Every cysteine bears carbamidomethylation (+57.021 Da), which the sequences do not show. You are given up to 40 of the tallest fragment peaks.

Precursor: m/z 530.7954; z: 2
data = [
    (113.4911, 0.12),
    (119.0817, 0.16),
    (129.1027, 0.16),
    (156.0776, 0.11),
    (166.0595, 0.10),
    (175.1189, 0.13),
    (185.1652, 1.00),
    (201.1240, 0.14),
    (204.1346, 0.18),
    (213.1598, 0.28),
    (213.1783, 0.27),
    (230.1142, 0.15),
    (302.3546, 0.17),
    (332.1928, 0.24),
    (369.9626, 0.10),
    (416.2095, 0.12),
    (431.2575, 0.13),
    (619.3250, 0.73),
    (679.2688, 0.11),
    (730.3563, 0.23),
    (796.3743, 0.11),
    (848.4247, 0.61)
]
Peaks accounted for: 204.1346 is y2 +GK; 332.1928 is y3 +Q; 431.2575 is y4 +V; 619.3250 is y6 +GM; 848.4247 is y8 +TQ; 213.1598 is b2 +LV; 129.1027 is y1-H2O; 730.3563 is y7-NH3; 416.2095 is y8-NH3 2+; 185.1652 is a2; 201.1240 is int VT; 230.1142 is int TQ
Assignment: LVTQGMVQGK
Probability: 0.99
Other possibilities: none close
Mass error: +1.5 ppm; Matched intensity: 74%; Backbone bonds with an ion: 5 of 9; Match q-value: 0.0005; Protein: Leucine--tRNA ligase, mitochondrial (NAM2, P11325); Protein's organism: Saccharomyces cerevisiae; Neutral mass: 1059.576 Da; Order not shown by the fragments: L1-V2, T3-Q4, G5-M6, G9-K10

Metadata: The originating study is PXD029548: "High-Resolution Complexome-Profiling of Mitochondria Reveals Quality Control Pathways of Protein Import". The sample analysed here came from Saccharomyces cerevisiae. Sample conditions: material: isolated mitochondria; extract: digitonin-solubilised protein complexes, blue native gel slice; fraction: gel slice 113. Protease used: trypsin. Spectra from Orbitrap Exploris 480.